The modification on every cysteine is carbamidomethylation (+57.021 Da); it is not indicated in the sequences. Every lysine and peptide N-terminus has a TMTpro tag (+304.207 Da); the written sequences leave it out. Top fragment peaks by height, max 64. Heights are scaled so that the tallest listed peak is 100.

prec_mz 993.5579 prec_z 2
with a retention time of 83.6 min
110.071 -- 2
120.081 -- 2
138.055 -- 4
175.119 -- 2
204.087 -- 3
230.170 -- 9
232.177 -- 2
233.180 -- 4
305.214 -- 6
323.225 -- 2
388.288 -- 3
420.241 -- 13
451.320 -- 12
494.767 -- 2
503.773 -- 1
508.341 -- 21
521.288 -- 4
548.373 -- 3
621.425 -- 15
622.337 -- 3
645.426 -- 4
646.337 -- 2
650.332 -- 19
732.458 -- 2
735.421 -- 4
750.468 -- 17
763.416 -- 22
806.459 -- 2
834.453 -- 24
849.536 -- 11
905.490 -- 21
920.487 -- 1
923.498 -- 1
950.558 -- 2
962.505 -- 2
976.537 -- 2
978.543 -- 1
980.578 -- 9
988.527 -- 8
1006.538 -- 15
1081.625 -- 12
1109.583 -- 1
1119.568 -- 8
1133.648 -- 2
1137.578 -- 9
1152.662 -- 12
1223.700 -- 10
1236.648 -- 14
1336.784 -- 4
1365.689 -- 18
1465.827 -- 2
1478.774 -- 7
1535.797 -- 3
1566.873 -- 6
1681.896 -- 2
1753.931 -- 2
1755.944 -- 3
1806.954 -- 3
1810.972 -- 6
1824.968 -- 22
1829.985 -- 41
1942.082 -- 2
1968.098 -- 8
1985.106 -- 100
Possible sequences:
- DTELAATMVELGK - almost certain, 99%
Mods: only the fixed ones
Molecular formula: C74[13C]14H150N16[15N]4O28S
Precursor error: +0.6 ppm
Backbone bonds with an ion: 12 of 12
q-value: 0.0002
Protein: PDZ domain-containing protein GIPC1 (Gipc1, Q9Z254)
Residues: 280-292
Protein's organism: Rattus norvegicus
Precursor neutral mass: 1985.101 Da
Ions assigned: 834.453 b5 | 763.416 b4 | 508.341 y2 | 905.490 b6 | 650.332 b3 | 1365.689 b10 | 750.468 y4 | 621.425 y3 | 1006.538 b7 | 1236.648 b9 | 420.241 b1 | 1152.662 y8 | 1081.625 y7 | 451.320 y1 | 849.536 y5 | 1223.700 y9 | 1137.578 b8 | 980.578 y6 | 1119.568 b8-H2O | 988.527 b7-H2O | 1478.774 b11 | 305.214 cleaved tag | 1566.873 y12 | 735.421 a4 | 521.288 b2 | 1336.784 y10 | 1535.797 b12 | 622.337 a3 | 806.459 a5 | 732.458 y4-H2O | 1465.827 y11 | 1109.583 a8 | 978.543 a7

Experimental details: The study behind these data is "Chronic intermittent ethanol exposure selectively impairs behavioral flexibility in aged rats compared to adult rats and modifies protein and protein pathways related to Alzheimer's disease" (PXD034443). Sample origin: Rattus norvegicus. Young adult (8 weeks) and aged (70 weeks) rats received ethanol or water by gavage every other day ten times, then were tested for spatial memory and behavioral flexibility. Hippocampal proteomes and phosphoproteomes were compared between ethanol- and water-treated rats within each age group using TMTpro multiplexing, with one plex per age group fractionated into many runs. Recorded for this sample: material: hippocampus; time: young adult (8 weeks old at start); tmt mix: ethanol gavage and water gavage rats; fraction: 22. The protease here was trypsin. Instrument for these spectra: Q Exactive HF.